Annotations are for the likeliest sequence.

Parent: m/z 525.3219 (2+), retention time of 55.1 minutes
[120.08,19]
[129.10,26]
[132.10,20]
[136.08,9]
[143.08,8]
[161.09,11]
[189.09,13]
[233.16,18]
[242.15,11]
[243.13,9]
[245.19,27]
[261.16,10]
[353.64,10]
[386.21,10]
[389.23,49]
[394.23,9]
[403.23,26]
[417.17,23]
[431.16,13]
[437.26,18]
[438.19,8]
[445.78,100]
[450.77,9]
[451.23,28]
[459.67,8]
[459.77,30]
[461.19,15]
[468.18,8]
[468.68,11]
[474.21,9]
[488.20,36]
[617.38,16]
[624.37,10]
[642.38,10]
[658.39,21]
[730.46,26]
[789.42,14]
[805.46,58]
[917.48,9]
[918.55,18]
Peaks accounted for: 132.10 [y1], 245.19 [y2], 189.09 [b2], 658.39 [b6], 805.46 [b7], 403.23 [b7^2+], 918.55 [b8], 459.77 [b8^2+], 394.23 [b7-H2O^2+], 450.77 [b8-H2O^2+], 161.09 [a2], 120.08 [imm. F]
Sequence: STKKNVFII
Confidence: 95%
Lower-ranked matches: -
Modifications: none | Formula: C49H84N12O13 | Mass error: +1.1 ppm | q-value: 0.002 | Measured neutral mass: 1048.629 Da | Order taken from the database: S1-T2, K3-V6

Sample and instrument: The sample is from Homo sapiens. Peptides analyzed as is, no protease digest. Fragmentation by HCD; spectra measured on Orbitrap Fusion Lumos.